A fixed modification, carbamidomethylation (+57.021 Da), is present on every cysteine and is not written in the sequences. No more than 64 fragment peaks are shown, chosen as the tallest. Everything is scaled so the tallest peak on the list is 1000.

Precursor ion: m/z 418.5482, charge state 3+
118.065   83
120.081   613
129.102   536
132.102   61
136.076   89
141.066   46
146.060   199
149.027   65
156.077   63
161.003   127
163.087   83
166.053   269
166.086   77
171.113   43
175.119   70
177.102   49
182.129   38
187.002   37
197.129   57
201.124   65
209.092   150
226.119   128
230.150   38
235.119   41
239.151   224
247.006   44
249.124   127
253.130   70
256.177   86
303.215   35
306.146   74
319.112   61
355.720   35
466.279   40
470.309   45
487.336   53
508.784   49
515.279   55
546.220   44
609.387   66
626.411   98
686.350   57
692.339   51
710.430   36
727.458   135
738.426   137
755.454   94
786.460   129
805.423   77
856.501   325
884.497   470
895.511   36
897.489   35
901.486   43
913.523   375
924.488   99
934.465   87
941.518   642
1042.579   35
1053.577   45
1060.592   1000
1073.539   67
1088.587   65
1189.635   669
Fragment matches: y_1 +M[Oxidation] = 166.053, b_2 +VR = 256.177, b_4 +IT = 470.309, b_5 +R = 626.411, b_6 +E = 755.454, b_7 +E = 884.497, b_8 +G = 941.518, b_9 +F = 1088.587, y_2-64 = 249.124, y_3-64 = 306.146, y_8-64 = 934.465, b_2-17 = 239.151, b_2-17^2 = 120.081, b_5-17 = 609.387, b_6-17 = 738.426, b_8-17 = 924.488, a_6 = 727.458, a_7 = 856.501, a_8 = 913.523, a_9 = 1060.592
Assignment: VRITREEGFM[Oxidation]
Confidence in the match: 99%
Mods: oxidation on M10 | Monoisotopic mass: 1252.6234 Da | Precursor error: -0.5 ppm | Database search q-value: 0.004 | Source protein: Mitochondrial dicarboxylate carrier (slc-25a10, G5EE96) | Neutral mass: 1252.623 Da | Termini: one end was not made by the enzyme

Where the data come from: The sample originates from Caenorhabditis elegans. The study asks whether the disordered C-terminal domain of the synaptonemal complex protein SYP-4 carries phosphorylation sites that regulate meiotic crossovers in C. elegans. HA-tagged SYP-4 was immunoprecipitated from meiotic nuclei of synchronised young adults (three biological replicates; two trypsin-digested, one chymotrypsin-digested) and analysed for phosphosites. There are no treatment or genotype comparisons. Sample conditions: strain: syp-4::ha(ie29); gfp::cosa-1(meIs8); genotype: HA-tagged SYP-4, GFP-tagged COSA-1; material: meiotic nuclei from germline; time: young adult (48 hours after L1); medium: peptone-enriched nematode growth medium with E. coli OP50; treatment: bait: anti-HA antibody (SYP-4::HA); extract: anti-HA immunoprecipitation, in-gel digestion. Digestion was done with chymotrypsin.